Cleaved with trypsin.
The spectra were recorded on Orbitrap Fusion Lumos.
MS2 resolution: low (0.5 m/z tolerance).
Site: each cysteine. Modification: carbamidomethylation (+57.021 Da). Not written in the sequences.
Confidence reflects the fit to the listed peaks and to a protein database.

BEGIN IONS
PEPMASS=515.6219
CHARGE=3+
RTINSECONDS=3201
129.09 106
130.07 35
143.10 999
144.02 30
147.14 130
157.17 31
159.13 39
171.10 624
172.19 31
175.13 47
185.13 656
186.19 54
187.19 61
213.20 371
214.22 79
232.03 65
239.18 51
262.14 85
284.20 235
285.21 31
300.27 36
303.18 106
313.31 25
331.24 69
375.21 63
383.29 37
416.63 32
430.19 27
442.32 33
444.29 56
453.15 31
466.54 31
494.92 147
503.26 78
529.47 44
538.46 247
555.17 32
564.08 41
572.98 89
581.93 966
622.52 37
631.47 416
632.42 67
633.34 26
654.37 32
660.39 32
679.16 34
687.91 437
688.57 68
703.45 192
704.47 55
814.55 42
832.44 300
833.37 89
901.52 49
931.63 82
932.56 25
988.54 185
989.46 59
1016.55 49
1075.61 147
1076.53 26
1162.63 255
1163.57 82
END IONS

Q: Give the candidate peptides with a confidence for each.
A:
#1 AVLVSSGVEAEKLDK	99%

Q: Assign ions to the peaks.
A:
| m/z | ion |
|---|---|
| 147.14 | y1 |
| 262.14 | y2 |
| 375.21 | y3 |
| 503.26 | y4 |
| 703.45 | y6 |
| 832.44 | y7 |
| 931.63 | y8 |
| 988.54 | y9 |
| 494.92 | y9 2+ |
| 1075.61 | y10 |
| 538.46 | y10 2+ |
| 1162.63 | y11 |
| 581.93 | y11 2+ |
| 631.47 | y12 2+ |
| 687.91 | y13 2+ |
| 171.10 | b2 |
| 284.20 | b3 |
| 383.29 | b4 |
| 129.09 | y1-H2O |
| 572.98 | y11-H2O 2+ |
| 143.10 | a2 |
| 442.32 | a5 |
| 704.47 | y6 isotope |
| 833.37 | y7 isotope |
| 932.56 | y8 isotope |
| 989.46 | y9 isotope |
| 1076.53 | y10 isotope |
| 1163.57 | y11 isotope |